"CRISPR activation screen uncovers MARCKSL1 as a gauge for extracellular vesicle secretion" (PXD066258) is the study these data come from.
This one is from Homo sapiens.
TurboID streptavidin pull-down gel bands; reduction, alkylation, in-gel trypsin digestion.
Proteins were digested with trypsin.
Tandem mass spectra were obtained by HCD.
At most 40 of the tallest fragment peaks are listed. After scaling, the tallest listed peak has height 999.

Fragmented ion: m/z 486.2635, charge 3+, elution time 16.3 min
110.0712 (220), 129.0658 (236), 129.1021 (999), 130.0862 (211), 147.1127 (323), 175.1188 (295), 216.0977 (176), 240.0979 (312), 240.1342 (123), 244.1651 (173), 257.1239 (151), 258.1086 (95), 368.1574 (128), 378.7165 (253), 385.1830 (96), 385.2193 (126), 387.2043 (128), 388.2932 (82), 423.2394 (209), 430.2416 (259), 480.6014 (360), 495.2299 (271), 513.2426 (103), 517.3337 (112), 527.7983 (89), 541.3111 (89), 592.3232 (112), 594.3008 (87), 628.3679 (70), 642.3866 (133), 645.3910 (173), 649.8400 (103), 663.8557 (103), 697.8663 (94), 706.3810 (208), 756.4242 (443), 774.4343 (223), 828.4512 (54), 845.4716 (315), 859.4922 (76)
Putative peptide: QQQQVAEQEKLK
Certainty: 0.99
Also possible: nothing close
Mods: none | Elemental formula: C61H105N19O22 | Theoretical neutral mass: 1455.7682 Da | Error: +0.4 ppm | Explained intensity: 63% | From protein: Apoptosis-stimulating of p53 protein 2 (TP53BP2, Q13625) | Precursor neutral mass: 1455.769 Da | Residues whose order the peaks leave open: K10-L11
Fragment ions: 129.10 y1-H2O, 130.09 y1-NH3, 147.11 y1, 240.10 b2-NH3, 257.12 b2, 258.11 int(EQ), 368.16 b3-NH3, 378.72 y6-H2O²⁺, 385.18 b3, 388.29 y3, 423.24 y7²⁺, 495.23 b4-H2O, 513.24 b4, 517.33 y4, 527.80 y9-H2O²⁺, 592.32 y10-NH3²⁺, 594.30 b5-H2O, 628.37 y5-NH3, 645.39 y5, 756.42 y6-H2O, 774.43 y6, 828.45 y7-NH3, 845.47 y7